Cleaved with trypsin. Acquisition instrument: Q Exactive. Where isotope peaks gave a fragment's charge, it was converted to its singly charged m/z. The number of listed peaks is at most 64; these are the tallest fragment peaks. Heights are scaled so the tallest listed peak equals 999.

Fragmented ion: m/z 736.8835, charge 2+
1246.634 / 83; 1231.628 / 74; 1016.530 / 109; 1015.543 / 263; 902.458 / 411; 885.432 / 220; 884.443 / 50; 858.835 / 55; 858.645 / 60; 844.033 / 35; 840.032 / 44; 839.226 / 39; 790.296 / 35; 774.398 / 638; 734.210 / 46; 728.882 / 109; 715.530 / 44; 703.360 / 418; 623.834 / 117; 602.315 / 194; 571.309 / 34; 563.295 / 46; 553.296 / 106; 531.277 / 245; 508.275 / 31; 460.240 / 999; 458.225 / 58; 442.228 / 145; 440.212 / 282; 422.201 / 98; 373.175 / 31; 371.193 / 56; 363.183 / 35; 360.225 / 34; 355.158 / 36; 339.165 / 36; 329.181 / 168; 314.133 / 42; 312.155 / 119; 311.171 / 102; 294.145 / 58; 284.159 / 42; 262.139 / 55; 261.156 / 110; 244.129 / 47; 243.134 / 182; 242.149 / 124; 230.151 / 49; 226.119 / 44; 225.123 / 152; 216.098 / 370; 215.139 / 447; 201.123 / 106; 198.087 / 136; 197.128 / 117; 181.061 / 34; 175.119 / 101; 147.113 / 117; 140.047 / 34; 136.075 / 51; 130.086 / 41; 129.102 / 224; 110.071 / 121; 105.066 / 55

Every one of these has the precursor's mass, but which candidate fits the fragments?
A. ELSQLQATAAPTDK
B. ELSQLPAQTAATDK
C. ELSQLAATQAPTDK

A fits best. The number of matched b and y ions is 14 for A, 9 for B and 11 for C.

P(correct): 99%
Peak assignments: {"147.113": "y1", "262.139": "y2", "363.183": "y3", "460.240": "y4", "531.277": "y5", "602.315": "y6", "703.360": "y7", "774.398": "y8", "902.458": "y9", "1015.543": "y10", "508.275": "y10^2", "243.134": "b2", "458.225": "b4", "571.309": "b5", "129.102": "y1-H2O", "130.086": "y1-NH3", "244.129": "y2-H2O", "442.228": "y4-H2O", "884.443": "y9-H2O", "885.432": "y9-NH3", "563.295": "y11-H2O^2", "225.123": "b2-H2O", "312.155": "b3-H2O", "440.212": "b4-H2O", "553.296": "b5-H2O", "215.139": "a2", "198.087": "internal SQ-H2O", "201.123": "internal LS", "216.098": "internal SQ", "242.149": "internal QL", "311.171": "internal LSQ-H2O", "314.133": "internal PTD", "329.181": "internal LSQ"}